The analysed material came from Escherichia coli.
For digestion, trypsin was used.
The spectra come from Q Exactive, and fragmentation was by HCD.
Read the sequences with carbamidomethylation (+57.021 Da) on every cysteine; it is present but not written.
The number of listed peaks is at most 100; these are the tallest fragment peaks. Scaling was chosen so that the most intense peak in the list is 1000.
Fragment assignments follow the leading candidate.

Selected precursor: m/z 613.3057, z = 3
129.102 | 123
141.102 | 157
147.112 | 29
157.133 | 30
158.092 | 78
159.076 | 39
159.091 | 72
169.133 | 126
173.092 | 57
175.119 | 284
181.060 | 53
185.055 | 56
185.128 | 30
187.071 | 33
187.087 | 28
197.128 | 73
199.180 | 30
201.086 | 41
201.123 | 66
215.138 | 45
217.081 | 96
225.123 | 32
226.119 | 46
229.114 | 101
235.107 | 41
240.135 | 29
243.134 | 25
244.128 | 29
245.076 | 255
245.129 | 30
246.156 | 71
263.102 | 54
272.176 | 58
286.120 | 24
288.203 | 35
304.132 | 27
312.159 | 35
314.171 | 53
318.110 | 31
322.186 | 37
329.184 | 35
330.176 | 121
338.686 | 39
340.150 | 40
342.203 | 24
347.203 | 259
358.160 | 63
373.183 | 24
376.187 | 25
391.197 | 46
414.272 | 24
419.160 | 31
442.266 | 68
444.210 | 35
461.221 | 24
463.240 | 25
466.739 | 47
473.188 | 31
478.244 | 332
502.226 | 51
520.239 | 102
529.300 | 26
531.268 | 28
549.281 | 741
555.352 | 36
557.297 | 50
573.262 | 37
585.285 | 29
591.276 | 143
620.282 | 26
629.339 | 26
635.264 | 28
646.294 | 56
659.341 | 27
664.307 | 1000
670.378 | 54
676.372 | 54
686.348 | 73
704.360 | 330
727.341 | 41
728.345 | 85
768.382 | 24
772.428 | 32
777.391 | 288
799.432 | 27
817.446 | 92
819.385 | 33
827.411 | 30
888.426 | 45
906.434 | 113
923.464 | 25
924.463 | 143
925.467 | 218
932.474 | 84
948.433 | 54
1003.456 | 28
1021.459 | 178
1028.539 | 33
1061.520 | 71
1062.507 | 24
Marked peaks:
- 664.31: y6
- 549.28: y5
- 478.24: y4
- 704.36: b6
- 777.39: y7
- 175.12: y1
- 347.20: y3
- 245.08: int N(+0.98)E
- 1021.46: y9
- 591.28: b5
- 330.18: y3-NH3
- 906.43: y8
- 520.24: b4
- 217.08: int N(+0.98)E-CO
- 817.45: b7
- 932.47: b8
- 158.09: y1-NH3
- 686.35: b6-H2O
- 1061.52: b9
- 246.16: y2
- 442.27: int KEAL
- 358.16: int IN(+0.98)E
- 173.09: int TA
- 646.29: y6-H2O
- 263.10: b2
- 314.17: int EAL
- 502.23: b4-H2O
- 466.74: b8++
- 391.20: b3
- 888.43: y8-H2O
- 215.14: int EL-CO
- 235.11: a2
- 201.09: int EA
- 340.15: int IN(+0.98)E-H2O
- 159.08: int DA-CO
- 573.26: b5-H2O
- 329.18: int KEA
- 444.21: int DKEA
- 187.07: int DA
- 225.12: int EL-H2O
- 318.11: int DAM
- 419.16: int DAMT
- 473.19: int N(+0.98)ELD
- 157.13: int AL-CO
- 185.13: int AL
- 244.13: int DK
- 1003.46: y9-H2O
- 304.13: int AMT
- 799.43: b7-H2O
- 243.13: int EL
- 342.20: int LIN(+0.98)
- 373.18: b3-H2O
- 286.12: int AMT-H2O
- 461.22: y4-NH3
First choice: FDKEALIN(+0.98)ELDAMTAR [firm]
Calculated mass: 1836.8928 Da; Precursor mass error: +1.4 ppm; Measured neutral mass: 1836.895 Da; Residues whose order the peaks leave open: F1-D2